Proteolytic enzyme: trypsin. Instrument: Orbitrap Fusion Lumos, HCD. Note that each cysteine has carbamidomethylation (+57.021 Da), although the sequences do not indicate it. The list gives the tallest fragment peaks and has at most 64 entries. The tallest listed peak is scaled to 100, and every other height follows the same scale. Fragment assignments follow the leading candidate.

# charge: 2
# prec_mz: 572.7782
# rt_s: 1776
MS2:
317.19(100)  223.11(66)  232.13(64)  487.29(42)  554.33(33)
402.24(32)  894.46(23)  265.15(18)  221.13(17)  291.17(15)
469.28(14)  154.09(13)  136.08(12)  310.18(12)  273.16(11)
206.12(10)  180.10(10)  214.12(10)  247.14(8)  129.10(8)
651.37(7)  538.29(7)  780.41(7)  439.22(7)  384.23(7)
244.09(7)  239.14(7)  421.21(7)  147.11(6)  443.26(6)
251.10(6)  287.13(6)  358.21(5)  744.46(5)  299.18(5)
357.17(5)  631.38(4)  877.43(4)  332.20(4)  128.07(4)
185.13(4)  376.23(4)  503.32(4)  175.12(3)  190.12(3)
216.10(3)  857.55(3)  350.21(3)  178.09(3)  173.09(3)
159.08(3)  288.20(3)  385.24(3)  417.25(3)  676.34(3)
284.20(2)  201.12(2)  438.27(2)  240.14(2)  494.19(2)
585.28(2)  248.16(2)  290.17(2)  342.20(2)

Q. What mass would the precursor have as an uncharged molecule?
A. 1143.542 Da, the result of (m/z minus 1.00728) times 2.

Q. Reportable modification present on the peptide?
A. No modifications to list.

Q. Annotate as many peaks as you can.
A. 147.11 y1; 310.18 y2; 439.22 y3; 538.29 y4; 651.37 y5; 780.41 y6; 894.46 y7; 251.10 b2; 494.19 b4; 129.10 y1-H2O; 421.21 y3-H2O; 317.19 y5-H2O^2; 877.43 y7-NH3; 223.11 a2; 342.20 int ELV; 136.08 immonium Y

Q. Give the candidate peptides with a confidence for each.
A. SYNELVEYK - very strong

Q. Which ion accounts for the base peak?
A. The peak at m/z 317.19 is y5-H2O^2: the last 5 residues (LVEYK), charge 2+ after loss of water.